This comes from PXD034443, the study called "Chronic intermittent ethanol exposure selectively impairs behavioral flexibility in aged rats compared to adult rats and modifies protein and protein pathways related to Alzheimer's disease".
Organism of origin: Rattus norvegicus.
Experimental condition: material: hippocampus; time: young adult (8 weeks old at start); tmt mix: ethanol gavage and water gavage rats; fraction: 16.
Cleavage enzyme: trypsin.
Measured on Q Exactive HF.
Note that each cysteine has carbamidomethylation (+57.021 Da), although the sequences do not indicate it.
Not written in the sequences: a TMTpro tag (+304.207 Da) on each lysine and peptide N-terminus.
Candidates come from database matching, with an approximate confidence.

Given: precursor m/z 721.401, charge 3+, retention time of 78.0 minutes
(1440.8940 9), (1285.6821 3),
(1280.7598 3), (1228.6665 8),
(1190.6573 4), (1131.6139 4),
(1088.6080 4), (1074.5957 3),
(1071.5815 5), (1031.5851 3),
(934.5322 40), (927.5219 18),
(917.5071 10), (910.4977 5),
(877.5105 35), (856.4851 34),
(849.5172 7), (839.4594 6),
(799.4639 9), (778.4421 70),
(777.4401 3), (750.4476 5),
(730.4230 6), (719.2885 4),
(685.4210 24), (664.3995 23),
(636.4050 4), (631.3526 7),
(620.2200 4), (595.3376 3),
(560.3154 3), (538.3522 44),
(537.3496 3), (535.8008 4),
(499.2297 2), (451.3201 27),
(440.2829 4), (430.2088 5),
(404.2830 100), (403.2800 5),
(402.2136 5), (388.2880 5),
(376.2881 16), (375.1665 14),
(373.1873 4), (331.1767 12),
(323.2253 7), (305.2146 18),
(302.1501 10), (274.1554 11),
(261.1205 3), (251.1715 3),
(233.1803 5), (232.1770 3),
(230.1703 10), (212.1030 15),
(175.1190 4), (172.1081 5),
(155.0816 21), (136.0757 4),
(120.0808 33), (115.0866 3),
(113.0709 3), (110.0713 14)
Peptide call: VPYNVGPGFAGNFSK
Confidence in the match: 0.99
Other contenders: -
Mods: only the fixed ones | Elemental formula: C89[13C]14H154N20[15N]4O26 | Calculated mass: 2161.1817 Da | Bond coverage: 13 of 14 | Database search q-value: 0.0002 | Protein match: Glutamate carboxypeptidase 2 (Folh1, P70627) | Protein positions: 327-341 | Precursor neutral mass: 2161.181 Da | Order not fixed by the main ion series: P2-Y3
Explained peaks: immonium F 120.0808, immonium Y 136.0757, internal GP 155.0816, internal GPG 212.1030, internal PGF 302.1501, tag ion 305.2146, internal PGFA 373.1873, internal PYN 375.1665, a1+ 376.2881, b1+ 404.2830, internal PGFAG 430.2088, y1+ 451.3201, y2+ 538.3522, a3+ 636.4050, b3+ 664.3995, y3+ 685.4210, a4+ 750.4476, b4+ 778.4421, y4+ 799.4639, y5-NH3+ 839.4594, a5+ 849.5172, y5+ 856.4851, b5+ 877.5105, y6-NH3+ 910.4977, b6-NH3+ 917.5071, y6+ 927.5219, b6+ 934.5322, b7+ 1031.5851, b8-NH3+ 1071.5815, y7+ 1074.5957, b8+ 1088.6080, y8+ 1131.6139, y9+ 1228.6665, y10+ 1285.6821